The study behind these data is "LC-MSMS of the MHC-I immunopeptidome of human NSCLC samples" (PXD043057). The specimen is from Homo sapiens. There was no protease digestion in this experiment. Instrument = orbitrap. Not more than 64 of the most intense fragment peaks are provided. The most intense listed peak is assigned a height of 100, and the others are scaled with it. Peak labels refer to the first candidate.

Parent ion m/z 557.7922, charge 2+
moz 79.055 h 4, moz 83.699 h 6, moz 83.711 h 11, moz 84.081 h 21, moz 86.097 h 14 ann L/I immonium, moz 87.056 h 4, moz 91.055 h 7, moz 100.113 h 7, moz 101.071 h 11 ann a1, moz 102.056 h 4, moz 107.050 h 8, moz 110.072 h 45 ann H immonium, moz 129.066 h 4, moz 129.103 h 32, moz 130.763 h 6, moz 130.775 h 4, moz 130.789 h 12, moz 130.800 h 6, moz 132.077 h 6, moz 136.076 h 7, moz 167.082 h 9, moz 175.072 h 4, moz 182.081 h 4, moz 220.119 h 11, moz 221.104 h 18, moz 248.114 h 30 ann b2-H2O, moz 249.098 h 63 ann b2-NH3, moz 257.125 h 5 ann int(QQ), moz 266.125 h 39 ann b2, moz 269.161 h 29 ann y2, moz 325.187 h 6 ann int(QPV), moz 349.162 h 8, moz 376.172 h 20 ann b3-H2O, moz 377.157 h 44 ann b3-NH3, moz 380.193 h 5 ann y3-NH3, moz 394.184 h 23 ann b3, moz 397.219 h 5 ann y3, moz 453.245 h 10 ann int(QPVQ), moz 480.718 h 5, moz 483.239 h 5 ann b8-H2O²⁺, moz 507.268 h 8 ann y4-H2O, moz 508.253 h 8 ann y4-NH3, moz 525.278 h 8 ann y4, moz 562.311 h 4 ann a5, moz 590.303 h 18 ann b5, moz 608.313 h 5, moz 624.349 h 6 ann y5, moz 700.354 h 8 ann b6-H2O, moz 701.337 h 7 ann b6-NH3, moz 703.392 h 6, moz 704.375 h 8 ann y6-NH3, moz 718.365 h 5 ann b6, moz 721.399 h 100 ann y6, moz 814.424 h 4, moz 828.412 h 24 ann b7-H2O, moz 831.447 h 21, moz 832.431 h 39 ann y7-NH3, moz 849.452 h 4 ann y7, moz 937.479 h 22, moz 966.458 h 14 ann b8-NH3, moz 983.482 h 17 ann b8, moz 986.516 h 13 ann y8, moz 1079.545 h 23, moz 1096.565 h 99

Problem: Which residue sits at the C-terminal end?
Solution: It is leucine or isoleucine (L/I).

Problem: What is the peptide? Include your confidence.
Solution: QHQPVQQHI
Estimated probability: 0.99